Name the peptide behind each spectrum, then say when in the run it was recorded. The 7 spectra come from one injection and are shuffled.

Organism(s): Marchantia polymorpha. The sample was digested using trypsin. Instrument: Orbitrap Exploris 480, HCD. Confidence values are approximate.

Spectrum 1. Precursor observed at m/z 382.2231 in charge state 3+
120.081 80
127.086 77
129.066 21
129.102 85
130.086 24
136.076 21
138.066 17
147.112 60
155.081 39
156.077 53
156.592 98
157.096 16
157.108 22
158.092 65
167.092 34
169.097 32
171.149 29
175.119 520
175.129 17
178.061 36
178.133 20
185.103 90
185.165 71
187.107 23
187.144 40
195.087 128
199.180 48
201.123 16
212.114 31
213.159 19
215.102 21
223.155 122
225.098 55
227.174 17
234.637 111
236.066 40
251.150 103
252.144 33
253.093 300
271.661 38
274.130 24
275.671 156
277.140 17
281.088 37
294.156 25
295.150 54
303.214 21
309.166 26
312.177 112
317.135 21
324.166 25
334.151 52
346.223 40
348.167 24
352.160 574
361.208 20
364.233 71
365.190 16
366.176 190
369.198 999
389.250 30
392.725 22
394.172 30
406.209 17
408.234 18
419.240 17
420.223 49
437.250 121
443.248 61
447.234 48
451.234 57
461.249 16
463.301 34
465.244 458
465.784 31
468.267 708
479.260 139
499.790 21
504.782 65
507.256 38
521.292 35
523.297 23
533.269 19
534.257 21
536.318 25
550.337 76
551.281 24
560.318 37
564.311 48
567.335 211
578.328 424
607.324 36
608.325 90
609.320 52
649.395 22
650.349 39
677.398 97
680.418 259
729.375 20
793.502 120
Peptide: VDHILVVGHR, probability 0.99
Peak assignments: y1 +R at 175.119; y2 +H at 312.177; y2++ at 156.592; y3 +G at 369.198; y3++ at 185.103; y4 +V at 468.267; y4++ at 234.637; y5 +V at 567.335; y6 +L at 680.418; y7 +I at 793.502; y8++ +H at 465.784; y9++ +D at 523.297; b2 +VD at 215.102; b3 +H at 352.160; b4 +I at 465.244; b5 +L at 578.328; b6 +V at 677.398; y1-H2O at 157.108; y1-NH3 at 158.092; y2-NH3 at 295.150; b3-H2O at 334.151; b4-H2O at 447.234; b5-H2O at 560.318; a2 at 187.107; a3 at 324.166; a4 at 437.250; a5 at 550.337; internal-VG-CO at 129.102; internal-VG at 157.096; internal-GH-CO at 167.092; internal-LV-CO at 185.165; internal-GH at 195.087; internal-IL-CO at 199.180; internal-LV at 213.159; internal-HI-CO at 223.155; internal-DH-CO at 225.098; internal-IL at 227.174; internal-HI at 251.150; internal-DH at 253.093; internal-VGH at 294.156; internal-HIL at 364.233; internal-DHI at 366.176; internal-HILV at 463.301; internal-DHIL at 479.260
Eluted at 34.6 min

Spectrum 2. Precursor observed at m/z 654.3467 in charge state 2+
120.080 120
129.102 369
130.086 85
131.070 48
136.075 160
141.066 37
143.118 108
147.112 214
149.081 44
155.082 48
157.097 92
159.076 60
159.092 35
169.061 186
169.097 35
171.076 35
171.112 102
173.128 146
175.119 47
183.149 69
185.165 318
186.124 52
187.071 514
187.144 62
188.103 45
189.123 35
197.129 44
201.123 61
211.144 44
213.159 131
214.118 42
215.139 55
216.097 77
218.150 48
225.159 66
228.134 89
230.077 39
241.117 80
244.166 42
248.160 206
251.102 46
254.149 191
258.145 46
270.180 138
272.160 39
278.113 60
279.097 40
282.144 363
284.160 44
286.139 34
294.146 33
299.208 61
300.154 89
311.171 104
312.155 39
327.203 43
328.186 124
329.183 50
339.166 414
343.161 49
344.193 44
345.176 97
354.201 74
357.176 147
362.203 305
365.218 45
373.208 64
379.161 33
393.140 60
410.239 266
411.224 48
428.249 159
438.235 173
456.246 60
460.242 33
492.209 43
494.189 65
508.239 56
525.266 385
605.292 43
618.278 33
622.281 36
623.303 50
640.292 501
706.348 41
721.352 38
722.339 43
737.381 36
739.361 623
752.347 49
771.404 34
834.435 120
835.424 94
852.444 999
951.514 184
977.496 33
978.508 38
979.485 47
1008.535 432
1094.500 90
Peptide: EGLGVLVDYNTK, probability 0.99
Peak assignments: y1 +K at 147.112; y2 +T at 248.160; y3 +N at 362.203; y4 +Y at 525.266; y5 +D at 640.292; y6 +V at 739.361; y7 +L at 852.444; y8 +V at 951.514; y9 +G at 1008.535; b2 +EG at 187.071; b3 +L at 300.154; b4 +G at 357.176; b5 +V at 456.246; y1-H2O at 129.102; y1-NH3 at 130.086; y3-H2O at 344.193; y3-NH3 at 345.176; y4-NH3 at 508.239; y5-H2O at 622.281; y6-H2O at 721.352; y6-NH3 at 722.339; y7-H2O at 834.435; y7-NH3 at 835.424; b2-H2O at 169.061; b3-H2O at 282.144; b4-H2O at 339.166; b5-H2O at 438.235; a2 at 159.076; a3 at 272.160; a4 at 329.183; a5 at 428.249; internal-GL-CO at 143.118; internal-GV at 157.097; internal-GL at 171.112; internal-VL-CO at 185.165; internal-NT-CO at 188.103; internal-VL at 213.159; internal-NT at 216.097; internal-GLG at 228.134; internal-DY-CO at 251.102; internal-LGV at 270.180; internal-YN at 278.113; internal-DY at 279.097; internal-GLGV at 327.203; internal-LVD at 328.186; internal-YNT at 379.161; internal-DYN at 393.140; internal-VDYN at 492.209; internal-DYNT at 494.189; immonium Y at 136.075
Eluted at 81.0 min

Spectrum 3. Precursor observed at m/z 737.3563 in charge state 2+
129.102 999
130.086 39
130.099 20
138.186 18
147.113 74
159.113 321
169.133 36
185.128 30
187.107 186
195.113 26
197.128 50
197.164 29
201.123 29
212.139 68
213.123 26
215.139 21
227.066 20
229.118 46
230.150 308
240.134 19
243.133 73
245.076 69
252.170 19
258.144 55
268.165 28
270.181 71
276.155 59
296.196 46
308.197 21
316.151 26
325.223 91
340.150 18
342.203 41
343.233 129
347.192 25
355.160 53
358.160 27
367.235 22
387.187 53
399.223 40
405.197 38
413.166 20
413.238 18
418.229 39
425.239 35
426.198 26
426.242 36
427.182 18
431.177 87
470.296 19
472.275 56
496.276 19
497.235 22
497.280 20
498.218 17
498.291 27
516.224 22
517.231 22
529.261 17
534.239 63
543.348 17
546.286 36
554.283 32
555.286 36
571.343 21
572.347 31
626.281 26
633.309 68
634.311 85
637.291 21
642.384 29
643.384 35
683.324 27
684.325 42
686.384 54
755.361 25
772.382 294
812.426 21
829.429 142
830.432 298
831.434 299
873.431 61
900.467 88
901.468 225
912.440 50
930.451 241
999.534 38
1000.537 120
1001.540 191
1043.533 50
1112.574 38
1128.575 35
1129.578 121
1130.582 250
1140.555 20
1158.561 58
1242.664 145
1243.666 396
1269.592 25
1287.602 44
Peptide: SVEDLGTPEQAAEK, probability 0.99
Peak assignments: y1 +K at 147.113; y2 +E at 276.155; y3 +A at 347.192; y4 +A at 418.229; y5 +Q at 546.286; y7 +PE at 772.382; y8 +T at 873.431; y9 +G at 930.451; y10 +L at 1043.533; y11 +D at 1158.561; y12 +E at 1287.602; b2 +SV at 187.107; b3 +E at 316.151; b4 +D at 431.177; y1-H2O at 129.102; y1-NH3 at 130.086; y2-H2O at 258.144; y5-NH3 at 529.261; y7-NH3 at 755.361; y9-H2O at 912.440; y11-H2O at 1140.555; y12-H2O at 1269.592; b4-H2O at 413.166; b7-H2O at 684.325; a2 at 159.113; internal-EDL-H2O at 340.150; internal-PEQ at 355.160; internal-EDL at 358.160; internal-DLGT at 387.187; internal-PEQA at 426.198; internal-PEQAA at 497.235; internal-PEQAAE at 626.281
Eluted at 51.1 min

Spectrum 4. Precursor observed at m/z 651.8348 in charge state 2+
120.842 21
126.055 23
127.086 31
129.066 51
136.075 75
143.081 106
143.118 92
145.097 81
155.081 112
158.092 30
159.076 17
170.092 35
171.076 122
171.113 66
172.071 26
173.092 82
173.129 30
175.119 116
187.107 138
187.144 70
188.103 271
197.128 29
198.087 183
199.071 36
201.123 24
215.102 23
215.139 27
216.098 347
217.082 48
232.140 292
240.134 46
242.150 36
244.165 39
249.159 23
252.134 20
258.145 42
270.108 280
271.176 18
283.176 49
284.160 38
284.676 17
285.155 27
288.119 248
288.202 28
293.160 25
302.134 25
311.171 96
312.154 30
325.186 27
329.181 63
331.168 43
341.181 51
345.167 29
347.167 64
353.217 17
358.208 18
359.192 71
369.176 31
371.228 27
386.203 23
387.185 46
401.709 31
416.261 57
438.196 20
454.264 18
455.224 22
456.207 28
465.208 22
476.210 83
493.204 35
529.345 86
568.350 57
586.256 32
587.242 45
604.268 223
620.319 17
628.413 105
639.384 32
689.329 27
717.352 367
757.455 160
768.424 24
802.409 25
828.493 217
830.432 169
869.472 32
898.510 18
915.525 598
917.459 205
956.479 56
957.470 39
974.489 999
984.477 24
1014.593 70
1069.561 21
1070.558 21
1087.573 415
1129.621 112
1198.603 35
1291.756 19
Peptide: NTLGSLLQEDGR, probability 0.99
Peak assignments: y1 +R at 175.119; y2 +G at 232.140; y3 +D at 347.167; y4 +E at 476.210; y5 +Q at 604.268; y6 +L at 717.352; y7 +L at 830.432; y8 +S at 917.459; y9 +G at 974.489; y10 +L at 1087.573; b2 +NT at 216.098; b3 +L at 329.181; b4 +G at 386.203; y1-NH3 at 158.092; y5-H2O at 586.256; y5-NH3 at 587.242; y9-H2O at 956.479; y9-NH3 at 957.470; y10-H2O at 1069.561; b2-H2O at 198.087; b2-NH3 at 199.071; b3-H2O at 311.171; b3-NH3 at 312.154; b4-NH3 at 369.176; b5-H2O at 455.224; b5-NH3 at 456.207; a2 at 188.103; a4 at 358.208; internal-LG-CO at 143.118; internal-LG at 171.113; internal-SL-CO at 173.129; internal-TL-CO at 187.144; internal-TL-H2O at 197.128; internal-SL at 201.123; internal-TL at 215.139; internal-LGS-H2O at 240.134; internal-LQ at 242.150; internal-LGS at 258.145; internal-TLGS at 359.192; internal-LGSL at 371.228; y10-H2O M+1 at 1070.558
Probable co-eluting peptide: ATDVSAEVLQIR, 2+, precursor 651.36. Ions: b2 at 173.092; b3 at 288.119; y2 at 288.202; b4 at 387.185; y3 at 416.261; y4 at 529.345; y5 at 628.413; y6 at 757.455; y7 at 828.493; y8 at 915.525; y9 at 1014.593; y10 at 1129.621
Eluted at 76.7 min

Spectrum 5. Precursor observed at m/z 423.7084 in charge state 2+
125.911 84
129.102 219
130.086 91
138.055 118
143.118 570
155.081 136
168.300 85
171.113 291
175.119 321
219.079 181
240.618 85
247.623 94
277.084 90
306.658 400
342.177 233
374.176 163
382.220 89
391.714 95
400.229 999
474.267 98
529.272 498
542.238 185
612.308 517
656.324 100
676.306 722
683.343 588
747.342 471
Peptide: VAM(ox)EPQR, probability 0.99
Peak assignments: y1 +R at 175.119; y3 +PQ at 400.229; y4 +E at 529.272; y5 +M(ox) at 676.306; y6 +A at 747.342; y6++ at 374.176; b2 +VA at 171.113; y3-H2O at 382.220; y5-CH4SO at 612.308; y6-CH4SO at 683.343; y6-CH4SO++ at 342.177; a2 at 143.118; p-CH4SO++ at 391.714; internal-AM(ox) at 219.079; internal-M(ox)E at 277.084
Eluted at 15.0 min

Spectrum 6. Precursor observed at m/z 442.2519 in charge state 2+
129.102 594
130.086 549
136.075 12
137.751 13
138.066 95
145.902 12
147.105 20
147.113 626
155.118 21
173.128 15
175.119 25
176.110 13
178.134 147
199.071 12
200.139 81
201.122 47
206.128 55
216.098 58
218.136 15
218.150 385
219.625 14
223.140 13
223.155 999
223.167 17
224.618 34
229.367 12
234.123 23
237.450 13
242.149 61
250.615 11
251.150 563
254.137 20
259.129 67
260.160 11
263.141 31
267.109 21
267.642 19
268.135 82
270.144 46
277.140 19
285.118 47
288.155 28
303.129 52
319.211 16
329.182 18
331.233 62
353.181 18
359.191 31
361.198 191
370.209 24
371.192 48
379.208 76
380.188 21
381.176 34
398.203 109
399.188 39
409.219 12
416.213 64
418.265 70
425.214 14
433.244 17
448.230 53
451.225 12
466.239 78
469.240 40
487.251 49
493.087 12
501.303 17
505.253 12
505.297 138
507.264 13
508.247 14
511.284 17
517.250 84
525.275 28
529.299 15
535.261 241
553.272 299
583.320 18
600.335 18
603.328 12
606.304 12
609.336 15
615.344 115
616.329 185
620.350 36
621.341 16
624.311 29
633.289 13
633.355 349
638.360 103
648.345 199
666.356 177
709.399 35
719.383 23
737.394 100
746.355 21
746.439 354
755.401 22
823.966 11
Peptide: HIQSSLAK, probability 0.99
Peak assignments: y1 +K at 147.113; y2 +A at 218.150; y3 +L at 331.233; y4 +S at 418.265; y5 +S at 505.297; y6 +Q at 633.355; y7 +I at 746.439; b2 +HI at 251.150; b3 +Q at 379.208; b4 +S at 466.239; b5 +S at 553.272; b5++ at 277.140; b6 +L at 666.356; b7 +A at 737.394; y1-H2O at 129.102; y1-NH3 at 130.086; y2-H2O at 200.139; y2-NH3 at 201.122; y6-H2O at 615.344; y6-NH3 at 616.329; b3-H2O at 361.198; b4-H2O at 448.230; b4-H2O++ at 224.618; b5-H2O at 535.261; b5-H2O++ at 268.135; b6-H2O at 648.345; b7-H2O at 719.383; a2 at 223.155; a5 at 525.275; a6 at 638.360; a7 at 709.399; p-H2O++ at 433.244; internal-QS at 216.098; internal-IQ at 242.149; internal-SSL-H2O at 270.144; internal-QSS-H2O at 285.118; internal-SSL at 288.155; internal-QSS at 303.129; internal-IQS at 329.182; internal-SSLA at 359.191; internal-IQSS at 416.213
Eluted at 15.9 min

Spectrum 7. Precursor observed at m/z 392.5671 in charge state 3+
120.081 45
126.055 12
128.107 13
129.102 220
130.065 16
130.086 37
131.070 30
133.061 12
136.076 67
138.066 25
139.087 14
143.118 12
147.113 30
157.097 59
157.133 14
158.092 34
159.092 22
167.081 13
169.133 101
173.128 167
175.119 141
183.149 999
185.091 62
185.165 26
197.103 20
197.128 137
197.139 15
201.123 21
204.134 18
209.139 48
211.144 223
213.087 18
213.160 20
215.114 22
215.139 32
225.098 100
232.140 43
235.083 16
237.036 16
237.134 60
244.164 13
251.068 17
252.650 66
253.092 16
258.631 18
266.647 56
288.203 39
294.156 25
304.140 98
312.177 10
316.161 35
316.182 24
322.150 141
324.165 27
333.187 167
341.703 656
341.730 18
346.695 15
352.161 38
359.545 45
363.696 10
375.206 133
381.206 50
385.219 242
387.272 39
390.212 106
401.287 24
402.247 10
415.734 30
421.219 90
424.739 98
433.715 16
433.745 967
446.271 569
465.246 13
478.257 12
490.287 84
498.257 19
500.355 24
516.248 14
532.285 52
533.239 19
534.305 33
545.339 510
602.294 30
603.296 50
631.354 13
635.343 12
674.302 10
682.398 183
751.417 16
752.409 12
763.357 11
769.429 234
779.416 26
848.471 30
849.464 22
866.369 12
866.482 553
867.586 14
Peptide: VPIPSHVLTGR, probability 0.99
Peak assignments: y1 +R at 175.119; y2 +G at 232.140; y3 +T at 333.187; y4 +L at 446.271; y5 +V at 545.339; y6 +H at 682.398; y6++ at 341.703; y7 +S at 769.429; y7++ at 385.219; y8 +P at 866.482; y8++ at 433.745; y9++ +I at 490.287; y10+++ +P at 359.545; b2 +VP at 197.128; b6 at 631.354; b6++ at 316.182; y1-NH3 at 158.092; y2-NH3 at 215.114; y3-NH3 at 316.161; y7-H2O at 751.417; y7-NH3 at 752.409; y8-H2O at 848.471; y8-NH3 at 849.464; y8-H2O++ at 424.739; a2 at 169.133; internal-PS-CO at 157.097; internal-PS-H2O at 167.081; internal-PI-CO at 183.149; internal-PS at 185.091; internal-VL-CO at 185.165; internal-SH-CO at 197.103; internal-HV-CO at 209.139; internal-PI at 211.144; internal-VL at 213.160; internal-LT at 215.139; internal-SH at 225.098; internal-HV at 237.134; internal-PSH-H2O at 304.140; internal-PSH at 322.150; internal-SHV at 324.165; internal-PSHV at 421.219; internal-PIPSH at 532.285; internal-PSHVL at 534.305
Eluted at 54.0 min